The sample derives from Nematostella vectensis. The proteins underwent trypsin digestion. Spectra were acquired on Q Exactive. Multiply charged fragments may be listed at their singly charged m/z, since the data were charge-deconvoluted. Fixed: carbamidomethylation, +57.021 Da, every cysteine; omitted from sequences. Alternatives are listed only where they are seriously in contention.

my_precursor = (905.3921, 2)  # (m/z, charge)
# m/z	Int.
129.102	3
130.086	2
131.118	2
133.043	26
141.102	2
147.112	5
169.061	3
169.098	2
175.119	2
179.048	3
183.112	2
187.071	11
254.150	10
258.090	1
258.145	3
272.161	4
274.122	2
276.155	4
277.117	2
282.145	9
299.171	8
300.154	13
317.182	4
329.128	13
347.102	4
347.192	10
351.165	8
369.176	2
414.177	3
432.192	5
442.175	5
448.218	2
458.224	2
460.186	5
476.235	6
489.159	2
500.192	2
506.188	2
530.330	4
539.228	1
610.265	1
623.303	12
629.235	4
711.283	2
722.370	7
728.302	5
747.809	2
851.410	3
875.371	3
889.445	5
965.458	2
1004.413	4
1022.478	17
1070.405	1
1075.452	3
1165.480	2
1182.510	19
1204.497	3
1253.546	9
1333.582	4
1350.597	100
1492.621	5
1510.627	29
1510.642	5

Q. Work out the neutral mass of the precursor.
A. Neutral mass: 1808.770 Da; formula: (m/z − 1.00728) × 2.

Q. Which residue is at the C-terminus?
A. Residue: lysine (K).

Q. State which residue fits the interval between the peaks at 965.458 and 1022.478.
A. The observed gap, 57.020, agrees with the residue mass of glycine (G), 57.021.

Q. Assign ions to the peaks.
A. y1 +K = 147.112, y2 +E = 276.155, y3 +A = 347.192, y4 +E = 476.235, y5 +F = 623.303, y6 +V = 722.370, y7 +E = 851.410, y8 +N = 965.458, y9 +G = 1022.478, y10 +C = 1182.510, y11 +A = 1253.546, y12 +P = 1350.597, y13 +C = 1510.627, b2 +EG = 187.071, b3 +I = 300.154, b4 +C = 460.186, y1-H2O = 129.102, y1-NH3 = 130.086, y2-H2O = 258.145, y4-H2O = 458.224, y10-NH3 = 1165.480, y12-NH3 = 1333.582, y13-H2O = 1492.621, b2-H2O = 169.061, b3-H2O = 282.145, b4-H2O = 442.175, b5-H2O = 539.228, b6-H2O = 610.265, b10-H2O = 1070.405, a3 = 272.161, a4 = 432.192, internal PA-CO = 141.102, internal PA = 169.098, internal CP = 258.090, internal IC = 274.122, internal FE = 277.117, internal CPA = 329.128, internal CPAC = 489.159, internal PACGN = 500.192, internal PACGNE = 629.235, imm C(cam) = 133.043

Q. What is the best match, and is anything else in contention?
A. EGICPACGNEVFEAEK 0.99